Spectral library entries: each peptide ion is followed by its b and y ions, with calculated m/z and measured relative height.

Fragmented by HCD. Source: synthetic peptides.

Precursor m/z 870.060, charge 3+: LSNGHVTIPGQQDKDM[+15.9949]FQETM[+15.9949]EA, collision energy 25
219.098 12 y(2)
366.133 41 y(3)
467.181 32 y(4)
509.247 10 b(5)
552.793 7 b(11)^2
596.223 7 y(5)
608.315 19 b(6)
616.823 6 b(12)^2
674.336 2 b(13)^2
688.771 2 y(11)^2
709.363 19 b(7)
724.282 6 y(6)
738.384 2 b(14)^2
795.897 8 b(15)^2
822.447 100 b(8)
871.350 5 y(7)
893.867 16 y(15)^2
942.949 27 b(17)^2
976.521 5 b(10)
1006.978 38 b(18)^2
1071.500 56 b(19)^2
1122.024 23 b(20)^2
1195.541 17 b(21)^2
1232.638 3 b(12)
1347.665 3 b(13)

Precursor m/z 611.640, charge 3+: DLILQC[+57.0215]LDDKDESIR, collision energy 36
175.119 30 y(1)
229.118 100 b(2)
288.203 9 y(2)
342.202 20 b(3)
374.203 4 y(6)^2
375.235 22 y(3)
431.717 13 y(7)^2
489.230 11 y(8)^2
504.278 48 y(4)
545.772 13 y(9)^2
583.345 2 b(5)
619.305 39 y(5)
625.788 43 y(10)^2
689.817 17 y(11)^2
729.843 2 b(12)^2
746.359 37 y(12)^2
747.400 52 y(6)
802.901 9 y(13)^2
862.427 41 y(7)
977.453 67 y(8)
1090.537 41 y(9)
1250.568 57 y(10)
1378.627 7 y(11)

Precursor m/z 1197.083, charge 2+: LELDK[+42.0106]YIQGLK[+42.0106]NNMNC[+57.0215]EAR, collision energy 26
175.119 13 y(1)
243.134 12 b(2)
246.156 13 y(2)
356.218 3 b(3)
375.199 13 y(3)
471.245 6 b(4)
535.229 21 y(4)
641.350 25 b(5)
649.272 27 y(5)
738.838 2 y(12)^2
780.313 15 y(6)
804.414 54 b(6)
894.356 27 y(7)
917.498 26 b(7)
1008.399 58 y(8)
1045.556 16 b(8)
1102.578 13 b(9)
1178.504 63 y(9)
1215.662 4 b(10)
1291.588 17 y(10)
1348.610 100 y(11)
1476.668 70 y(12)
1589.752 38 y(13)
1752.816 11 y(14)

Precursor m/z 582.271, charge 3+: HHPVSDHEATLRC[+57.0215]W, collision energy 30
205.097 48 y(1)
365.128 9 y(2)
405.686 62 b(7)^2
470.207 68 b(8)^2
505.726 32 b(9)^2
521.229 15 y(3)
536.753 22 y(8)^2
556.249 5 b(10)^2
594.267 6 y(9)^2
634.313 14 y(4)
637.783 20 y(10)^2
673.305 50 b(6)
687.317 12 y(11)^2
690.842 6 b(12)^2
735.361 47 y(5)
806.398 100 y(6)
810.364 23 b(7)
935.440 56 y(7)
1072.499 10 y(8)
1274.558 5 y(10)

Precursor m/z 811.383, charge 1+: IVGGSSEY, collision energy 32
182.081 36 y(1)
213.160 100 b(2)
270.181 25 b(3)
311.124 30 y(2)
327.203 22 b(4)
398.156 25 y(3)
414.235 18 b(5)
485.188 8 y(4)
501.267 8 b(6)
542.209 5 y(5)
599.231 26 y(6)
630.309 11 b(7)
698.299 21 y(7)